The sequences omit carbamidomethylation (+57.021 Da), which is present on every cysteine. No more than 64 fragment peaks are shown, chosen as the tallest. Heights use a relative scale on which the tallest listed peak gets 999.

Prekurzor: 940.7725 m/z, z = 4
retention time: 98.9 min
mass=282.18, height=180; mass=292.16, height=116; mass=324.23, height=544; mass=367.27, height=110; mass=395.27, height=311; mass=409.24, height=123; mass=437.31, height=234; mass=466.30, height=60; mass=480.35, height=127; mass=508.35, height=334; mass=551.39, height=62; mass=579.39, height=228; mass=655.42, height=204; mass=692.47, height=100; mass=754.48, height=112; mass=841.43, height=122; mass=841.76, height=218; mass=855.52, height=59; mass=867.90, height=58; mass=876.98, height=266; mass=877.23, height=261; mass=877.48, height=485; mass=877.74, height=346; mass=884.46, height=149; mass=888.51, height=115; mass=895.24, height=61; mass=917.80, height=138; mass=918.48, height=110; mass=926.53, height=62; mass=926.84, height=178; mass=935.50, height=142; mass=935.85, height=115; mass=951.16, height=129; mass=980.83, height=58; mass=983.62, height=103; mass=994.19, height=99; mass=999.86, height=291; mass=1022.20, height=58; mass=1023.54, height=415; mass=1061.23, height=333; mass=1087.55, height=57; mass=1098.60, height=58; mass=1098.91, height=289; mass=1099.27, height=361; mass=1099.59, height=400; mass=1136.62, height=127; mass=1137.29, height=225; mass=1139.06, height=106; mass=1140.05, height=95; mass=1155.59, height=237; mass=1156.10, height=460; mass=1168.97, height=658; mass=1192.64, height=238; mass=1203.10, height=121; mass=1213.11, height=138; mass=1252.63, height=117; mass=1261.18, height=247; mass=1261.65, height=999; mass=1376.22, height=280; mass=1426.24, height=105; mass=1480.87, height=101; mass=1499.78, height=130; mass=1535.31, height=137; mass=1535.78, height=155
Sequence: ALAPLLLAFVTKPN[+0.9840]SALESCSFARHSLLQTLYKV
Reliability: likely
Could also be: ALAPLLLAFVTKPNSALESCSFARHSLLQ[+0.9840]TLYKV (unlikely)
From protein: Ran GTPase-activating protein 1 (RANGAP1, P46060)
Position in protein: 554-587
Protein's organism: Homo sapiens
Matched peaks (first sequence):
mass=282.18, height=180 [LAP internal]; mass=292.16, height=116 [?]; mass=324.23, height=544 [PLL internal]; mass=367.27, height=110 [?]; mass=395.27, height=311 [LAPL internal]; mass=409.24, height=123 [y3]; mass=437.31, height=234 [PLLL internal]; mass=466.30, height=60 [b5]; mass=480.35, height=127 [?]; mass=508.35, height=334 [PLLLA internal]; mass=551.39, height=62 [a6]; mass=579.39, height=228 [b6]; mass=655.42, height=204 [PLLLAF internal]; mass=692.47, height=100 [b7]; mass=754.48, height=112 [?]; mass=841.43, height=122 [y22(3+)]; mass=841.76, height=218 [y22(3+) isotope]; mass=855.52, height=59 [?]; mass=867.90, height=58 [?]; mass=876.98, height=266 [y31(4+)]; mass=877.23, height=261 [y31(4+) isotope]; mass=877.48, height=485 [y31(4+) 2nd isotope]; mass=877.74, height=346 [y31(4+) 3rd isotope]; mass=884.46, height=149 [?]; mass=888.51, height=115 [?]; mass=895.24, height=61 [?]; mass=917.80, height=138 [y24(3+)]; mass=918.48, height=110 [?]; mass=926.53, height=62 [?]; mass=926.84, height=178 [?]; mass=935.50, height=142 [?]; mass=935.85, height=115 [?]; mass=951.16, height=129 [?]; mass=980.83, height=58 [?]; mass=983.62, height=103 [?]; mass=994.19, height=99 [?]; mass=999.86, height=291 [y26(3+)]; mass=1022.20, height=58 [?]; mass=1023.54, height=415 [y27(3+)]; mass=1061.23, height=333 [y28(3+)]; mass=1087.55, height=57 [?]; mass=1098.60, height=58 [?]; mass=1098.91, height=289 [y29(3+)]; mass=1099.27, height=361 [?]; mass=1099.59, height=400 [?]; mass=1136.62, height=127 [y30(3+)]; mass=1137.29, height=225 [?]; mass=1139.06, height=106 [?]; mass=1140.05, height=95 [?]; mass=1155.59, height=237 [y20(2+)]; mass=1156.10, height=460 [y20(2+) isotope]; mass=1168.97, height=658 [y31(3+)]; mass=1192.64, height=238 [y32(3+)]; mass=1203.10, height=121 [?]; mass=1213.11, height=138 [y21(2+)]; mass=1252.63, height=117 [y22-H2O(2+)]; mass=1261.18, height=247 [?]; mass=1261.65, height=999 [y22(2+)]; mass=1376.22, height=280 [y24(2+)]; mass=1426.24, height=105 [?]; mass=1480.87, height=101 [?]; mass=1499.78, height=130 [?]; mass=1535.31, height=137 [?]; mass=1535.78, height=155 [?]

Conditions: organism=Homo sapiens. Recorded for this sample: strain: U2OS; treatment: hydroxyurea; time: 24 h; extract: His10-SUMO-2 conjugate purification (denaturing). Fragmentation method: HCD.